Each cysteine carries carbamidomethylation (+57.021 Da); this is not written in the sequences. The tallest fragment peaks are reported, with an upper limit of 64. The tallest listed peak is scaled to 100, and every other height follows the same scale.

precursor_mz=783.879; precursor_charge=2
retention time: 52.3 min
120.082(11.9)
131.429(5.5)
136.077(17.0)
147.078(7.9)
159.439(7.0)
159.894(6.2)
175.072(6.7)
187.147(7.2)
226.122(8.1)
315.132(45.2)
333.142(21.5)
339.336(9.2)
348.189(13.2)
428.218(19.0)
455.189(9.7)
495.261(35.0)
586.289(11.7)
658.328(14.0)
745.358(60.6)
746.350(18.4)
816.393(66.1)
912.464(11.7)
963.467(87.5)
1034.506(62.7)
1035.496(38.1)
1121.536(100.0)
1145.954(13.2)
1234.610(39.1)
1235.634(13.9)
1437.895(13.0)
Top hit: SSGTLSAFASYFNSK
Confidence: 99%
Modifications: none
Intensity explained: 79%
From protein: Disabled homolog 2 (DAB2, P98082)
Species: Homo sapiens
Neutral mass: 1565.743 Da
Stretches of unproven order: G3-T4, N13-K15
Identified fragments: 348.189 is y3 | 495.261 is y4 | 658.328 is y5 | 745.358 is y6 | 816.393 is y7 | 963.467 is y8 | 1034.506 is y9 | 1121.536 is y10 | 1234.610 is y11 | 175.072 is b2 | 333.142 is b4 | 315.132 is b4-H2O | 428.218 is b5-H2O | 586.289 is b7-H2O | 147.078 is a2 | 120.082 is immonium F | 136.077 is immonium Y

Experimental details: The sample under study is from Homo sapiens. Dissociation method: HCD.